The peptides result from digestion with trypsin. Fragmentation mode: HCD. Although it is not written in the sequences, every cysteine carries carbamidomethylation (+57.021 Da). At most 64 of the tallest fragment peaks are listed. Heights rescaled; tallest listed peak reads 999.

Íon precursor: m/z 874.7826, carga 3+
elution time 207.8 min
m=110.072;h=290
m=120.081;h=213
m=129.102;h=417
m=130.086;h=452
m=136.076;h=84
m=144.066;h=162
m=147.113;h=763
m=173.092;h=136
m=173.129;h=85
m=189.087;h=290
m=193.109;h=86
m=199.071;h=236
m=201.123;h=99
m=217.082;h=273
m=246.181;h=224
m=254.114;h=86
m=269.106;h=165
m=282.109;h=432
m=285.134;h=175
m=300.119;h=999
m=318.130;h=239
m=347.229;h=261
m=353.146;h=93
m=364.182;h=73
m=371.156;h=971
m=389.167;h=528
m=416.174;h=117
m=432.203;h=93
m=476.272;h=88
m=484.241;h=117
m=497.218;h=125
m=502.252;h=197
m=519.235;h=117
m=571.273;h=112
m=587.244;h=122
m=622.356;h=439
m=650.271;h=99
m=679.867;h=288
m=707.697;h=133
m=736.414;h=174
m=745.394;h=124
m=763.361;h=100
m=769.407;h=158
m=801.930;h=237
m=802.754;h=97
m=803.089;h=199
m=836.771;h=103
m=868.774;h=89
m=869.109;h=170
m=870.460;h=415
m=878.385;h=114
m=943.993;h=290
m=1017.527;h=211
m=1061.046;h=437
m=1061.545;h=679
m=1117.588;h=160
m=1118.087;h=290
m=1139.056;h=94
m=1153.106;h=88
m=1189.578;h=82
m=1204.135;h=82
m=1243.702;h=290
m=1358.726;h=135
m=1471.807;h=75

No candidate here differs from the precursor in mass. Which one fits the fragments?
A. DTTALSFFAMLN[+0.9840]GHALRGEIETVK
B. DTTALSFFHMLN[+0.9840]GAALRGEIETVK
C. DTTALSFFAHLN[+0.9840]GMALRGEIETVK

Pick B, DTTALSFFHMLN[+0.9840]GAALRGEIETVK.

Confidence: near certain
Ions assigned:
110.072  immonium H
120.081  immonium F
129.102  y(1)-H2O
130.086  y(1)-NH3
147.113  y(1)
173.092  int. TA
173.129  int. LS-CO
189.087  a(2)
199.071  b(2)-H2O
201.123  int. LS
217.082  b(2)
246.181  y(2)
269.106  int. HM
285.134  int. FH
300.119  b(3)-H2O
318.130  b(3)
347.229  y(3)
371.156  b(4)-H2O
389.167  b(4)
416.174  int. FHM
432.203  int. FFH
476.272  y(4)
484.241  b(5)-H2O
497.218  int. HMLN[+0.9840]
502.252  b(5)
519.235  int. SFFH
571.273  b(6)-H2O
622.356  y(12)++
679.867  y(13)++
736.414  y(14)++
801.930  y(15)++
802.754  y(22)+++
803.089  y(22)+++ iso1
868.774  p-H2O+++
869.109  p-NH3+++
870.460  y(16)++
943.993  y(17)++
1017.527  y(18)++
1061.046  y(19)++
1061.545  y(19)++ iso1
1117.588  y(20)++
1118.087  y(20)++ iso1
1153.106  y(21)++
1243.702  y(12)
1358.726  y(13)
1471.807  y(14)